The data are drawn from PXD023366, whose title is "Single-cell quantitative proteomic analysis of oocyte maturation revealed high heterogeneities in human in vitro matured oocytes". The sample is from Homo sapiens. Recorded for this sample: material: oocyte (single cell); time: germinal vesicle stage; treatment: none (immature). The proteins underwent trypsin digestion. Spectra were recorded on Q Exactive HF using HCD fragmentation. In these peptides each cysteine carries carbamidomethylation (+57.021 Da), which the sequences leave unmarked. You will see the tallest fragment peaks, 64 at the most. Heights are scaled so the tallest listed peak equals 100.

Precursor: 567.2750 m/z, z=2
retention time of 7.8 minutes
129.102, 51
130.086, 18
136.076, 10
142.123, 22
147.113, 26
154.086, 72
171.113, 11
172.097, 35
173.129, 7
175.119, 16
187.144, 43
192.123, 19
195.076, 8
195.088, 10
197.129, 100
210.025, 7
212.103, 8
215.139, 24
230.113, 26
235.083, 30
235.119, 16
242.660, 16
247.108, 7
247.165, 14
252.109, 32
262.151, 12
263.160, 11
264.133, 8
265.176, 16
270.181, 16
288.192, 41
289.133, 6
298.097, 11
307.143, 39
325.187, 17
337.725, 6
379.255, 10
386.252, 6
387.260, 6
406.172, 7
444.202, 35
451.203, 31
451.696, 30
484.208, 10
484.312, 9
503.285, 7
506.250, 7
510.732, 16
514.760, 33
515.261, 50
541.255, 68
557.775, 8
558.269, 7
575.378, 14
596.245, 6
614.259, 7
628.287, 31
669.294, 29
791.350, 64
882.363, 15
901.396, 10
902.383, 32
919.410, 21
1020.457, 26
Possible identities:
1. ITQYSPHCK, probability 99%
Mods: only the fixed ones
Chemical formula: C49H76N14O15S
Calculated mass: 1132.5335 Da
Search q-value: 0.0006
Organism: Homo sapiens
Order not shown by the fragments: none
Assigned peaks:
m/z 129.102: y(1)-H2O
m/z 130.086: y(1)-NH3
m/z 136.076: imm. Y
m/z 147.113: y(1)
m/z 187.144: a(2)
m/z 197.129: b(2)-H2O
m/z 212.103: internal TQ-H2O
m/z 215.139: b(2)
m/z 230.113: internal TQ
m/z 235.119: internal PH
m/z 289.133: y(2)-H2O
m/z 298.097: internal HC
m/z 307.143: y(2)
m/z 325.187: b(3)-H2O
m/z 444.202: y(3)
m/z 451.203: y(7)-H2O²⁺
m/z 451.696: y(7)-NH3²⁺
m/z 510.732: y(8)²⁺
m/z 541.255: y(4)
m/z 558.269: precursor-H2O²⁺
m/z 628.287: y(5)
m/z 791.350: y(6)
m/z 901.396: y(7)-H2O
m/z 902.383: y(7)-NH3
m/z 919.410: y(7)
m/z 1020.457: y(8)